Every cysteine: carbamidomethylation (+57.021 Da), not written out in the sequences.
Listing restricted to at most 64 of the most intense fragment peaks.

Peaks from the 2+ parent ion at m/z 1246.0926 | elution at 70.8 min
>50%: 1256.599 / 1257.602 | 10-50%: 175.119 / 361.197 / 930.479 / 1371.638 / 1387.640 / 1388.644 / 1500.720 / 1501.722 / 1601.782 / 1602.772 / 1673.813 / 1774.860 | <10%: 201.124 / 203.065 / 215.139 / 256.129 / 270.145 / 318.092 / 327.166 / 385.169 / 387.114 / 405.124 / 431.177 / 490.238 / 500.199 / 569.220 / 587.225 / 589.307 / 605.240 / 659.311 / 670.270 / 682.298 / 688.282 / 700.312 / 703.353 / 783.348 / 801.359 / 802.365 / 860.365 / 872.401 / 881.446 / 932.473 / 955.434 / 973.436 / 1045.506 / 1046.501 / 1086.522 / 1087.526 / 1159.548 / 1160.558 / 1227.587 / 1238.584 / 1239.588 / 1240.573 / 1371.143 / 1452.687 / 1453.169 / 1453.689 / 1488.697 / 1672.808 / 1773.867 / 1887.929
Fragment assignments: {"y1": 175.119, "y2": 361.197, "y3": 490.238, "y4": 589.307, "y5": 703.353, "y7": 930.479, "y8": 1045.506, "y9": 1159.548, "y10": 1256.599, "y11": 1387.640, "y12": 1500.720, "y13": 1601.782, "y14": 1672.808, "y15": 1773.867, "b2": 201.124, "b4": 431.177, "b6": 605.240, "y10-H2O": 1238.584, "b5-H2O": 500.199, "b6-H2O": 587.225, "b7-H2O": 700.312, "b8-H2O": 801.359, "b9-H2O": 872.401, "b10-H2O": 973.436, "b11-H2O": 1086.522, "int SD": 203.065, "int LT": 215.139, "int SDD": 318.092, "int SDDS": 405.124, "b8-H2O M+1": 802.365, "y8 M+1": 1046.501, "b11-H2O M+1": 1087.526, "y9 M+1": 1160.558, "y10 M+1": 1257.602, "y11 M+1": 1388.644}
Potential peptides: {"LSDDSSLTATLMPNDNLNVEWR": "99%"}
Mods: none; Formula: C105H167N29O39S; Precursor mass error: +0.4 ppm; Matched intensity: 67%; Stretches of unproven order: L1-S2, N16-L17

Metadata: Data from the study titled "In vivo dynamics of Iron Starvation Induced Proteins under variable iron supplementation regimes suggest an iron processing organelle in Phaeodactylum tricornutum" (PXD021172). Sample: Phaeodactylum tricornutum. Sample conditions: material: cells. Digestion enzyme: trypsin. MS/MS acquired on Q Exactive Plus.